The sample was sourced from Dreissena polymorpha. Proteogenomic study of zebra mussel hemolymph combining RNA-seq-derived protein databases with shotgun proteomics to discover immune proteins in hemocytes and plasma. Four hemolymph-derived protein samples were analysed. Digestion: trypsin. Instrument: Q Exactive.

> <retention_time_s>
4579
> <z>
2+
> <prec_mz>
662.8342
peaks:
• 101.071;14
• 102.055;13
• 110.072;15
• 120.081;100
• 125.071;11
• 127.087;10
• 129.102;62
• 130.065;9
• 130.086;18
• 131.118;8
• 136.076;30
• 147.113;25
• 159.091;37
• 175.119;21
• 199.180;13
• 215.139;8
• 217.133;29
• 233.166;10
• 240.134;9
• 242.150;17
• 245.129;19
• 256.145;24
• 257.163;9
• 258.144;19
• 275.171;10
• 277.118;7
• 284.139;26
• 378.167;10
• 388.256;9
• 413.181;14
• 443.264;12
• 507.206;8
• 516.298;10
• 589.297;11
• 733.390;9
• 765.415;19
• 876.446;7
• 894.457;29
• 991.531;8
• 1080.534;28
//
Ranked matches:
1) FPWETFEIQK [near certain]
Modifications: none
Molecular formula: C65H89N13O17
Mass error: +2.9 ppm
Bond coverage: 7 of 9
Source protein: Cyclin-G-associated kinase (DPMN_056752, A0A9D4CT46)
Species: Dreissena polymorpha
Precursor neutral mass: 1323.654 Da
Residues whose order the peaks leave open: T5-E7
Fragment assignments:
101.071: imm. Q
102.055: imm. E
120.081: imm. F
129.102: y1-H2O
130.086: y1-NH3
147.113: y1
159.091: imm. W
217.133: a2
242.150: IQ internal
245.129: b2
256.145: PW-CO internal
258.144: y2-NH3
275.171: y2
277.118: FE internal
284.139: PW internal
378.167: ETF internal
388.256: y3
413.181: PWE internal
507.206: ETFE internal
589.297: y9^2
765.415: y6
876.446: y7-H2O
894.457: y7
1080.534: y8